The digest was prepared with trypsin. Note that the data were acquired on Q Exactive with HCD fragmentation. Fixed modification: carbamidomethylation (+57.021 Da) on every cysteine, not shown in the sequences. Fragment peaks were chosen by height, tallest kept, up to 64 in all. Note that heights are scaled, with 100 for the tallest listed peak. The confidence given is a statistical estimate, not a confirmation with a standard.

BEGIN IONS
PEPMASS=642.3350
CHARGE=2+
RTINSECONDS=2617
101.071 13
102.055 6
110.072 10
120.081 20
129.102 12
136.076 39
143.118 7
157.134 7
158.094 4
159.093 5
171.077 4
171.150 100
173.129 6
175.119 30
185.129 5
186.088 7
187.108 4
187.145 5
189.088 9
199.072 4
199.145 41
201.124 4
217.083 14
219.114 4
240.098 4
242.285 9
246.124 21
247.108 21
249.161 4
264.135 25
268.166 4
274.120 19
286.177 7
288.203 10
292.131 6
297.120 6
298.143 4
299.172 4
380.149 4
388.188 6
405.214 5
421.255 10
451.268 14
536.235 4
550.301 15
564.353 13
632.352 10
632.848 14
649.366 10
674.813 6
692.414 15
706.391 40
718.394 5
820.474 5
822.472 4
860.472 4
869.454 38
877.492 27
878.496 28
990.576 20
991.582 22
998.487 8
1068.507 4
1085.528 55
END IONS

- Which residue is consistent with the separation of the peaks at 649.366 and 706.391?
  Delta = 57.025; match: glycine (G) (residue mass 57.021).

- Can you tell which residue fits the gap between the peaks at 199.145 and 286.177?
  The gap is 87.032, which matches serine (S), residue mass 87.032.

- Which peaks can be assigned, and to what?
  y1+ +R 175.12 | y3+ +FV 421.26 | y4+ +E 550.30 | y5+ +V 649.37 | y6+ +G 706.39 | y7+ +Y 869.45 | y9+ +SE 1085.53 | b2+ +VV 199.15 | b3+ +S 286.18 | y1-NH3+ 158.09 | y9-NH3+ 1068.51 | b3-H2O+ 268.17 | a2+ 171.15 | VS internal 187.11 | SE-CO internal 189.09 | SE-H2O internal 199.07 | SE internal 217.08 | SEY internal 380.15 | E immonium 102.06 | F immonium 120.08 | Y immonium 136.08

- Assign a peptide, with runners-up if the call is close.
  VVSEYGVEFVR
Assignment confidence: 0.99
Another precursor seems to contribute: QYLGQQLYLR, charge 2, m/z 641.35; its peaks: y2+ 288.20 | b2+ 292.13 | b3+ 405.21 | y3+ 451.27 | y4+ 564.35 | y5+ 692.41 | y6+ 820.47 | y7+ 877.49 | y8+ 990.58